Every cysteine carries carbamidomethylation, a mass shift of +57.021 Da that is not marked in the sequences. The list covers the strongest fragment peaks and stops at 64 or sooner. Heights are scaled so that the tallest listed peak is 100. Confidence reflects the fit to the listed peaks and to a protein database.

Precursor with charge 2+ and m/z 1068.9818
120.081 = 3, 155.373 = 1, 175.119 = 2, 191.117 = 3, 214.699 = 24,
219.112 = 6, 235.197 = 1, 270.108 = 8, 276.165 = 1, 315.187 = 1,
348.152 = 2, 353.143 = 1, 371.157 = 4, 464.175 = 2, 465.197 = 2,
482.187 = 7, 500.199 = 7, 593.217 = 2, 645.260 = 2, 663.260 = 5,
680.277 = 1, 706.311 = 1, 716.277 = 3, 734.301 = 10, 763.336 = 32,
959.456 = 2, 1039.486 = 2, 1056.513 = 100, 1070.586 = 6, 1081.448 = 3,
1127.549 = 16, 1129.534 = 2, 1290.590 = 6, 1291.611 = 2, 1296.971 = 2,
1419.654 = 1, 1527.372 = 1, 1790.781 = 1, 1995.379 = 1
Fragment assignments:
y1: 175.119
y2: 276.165
y6: 763.336
y8: 959.456
y9: 1056.513
y10: 1127.549
y11: 1290.590
y12: 1419.654
b2: 219.112
b3: 348.152
b10: 1081.448
y9-NH3: 1039.486
a2: 191.117
PGD internal: 270.108
PGDT internal: 371.157
TEYA internal: 465.197
PGDTE internal: 500.199
PGDTEY internal: 663.260
Imm-F: 120.081
Suggested sequence: FAEPGDTEYAPPVPTCETR (near certain)
Modifications: only the fixed ones | Formula: C93H137N23O33S | Theoretical neutral mass: 2135.9470 Da | Mass error: +1.0 ppm | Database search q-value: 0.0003 | Protein: RRM domain-containing protein (LOC100822879, I1I596)

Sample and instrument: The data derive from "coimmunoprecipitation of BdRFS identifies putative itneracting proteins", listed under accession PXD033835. Organism: Brachypodium distachyon. Experimental condition: material: leaf; health: healthy; extract: co-immunoprecipitation eluate, in-gel trypsin digest. Proteins were digested with trypsin. Instrument used: Q Exactive HF. The software merged each recognised isotope cluster into one peak at charge 1.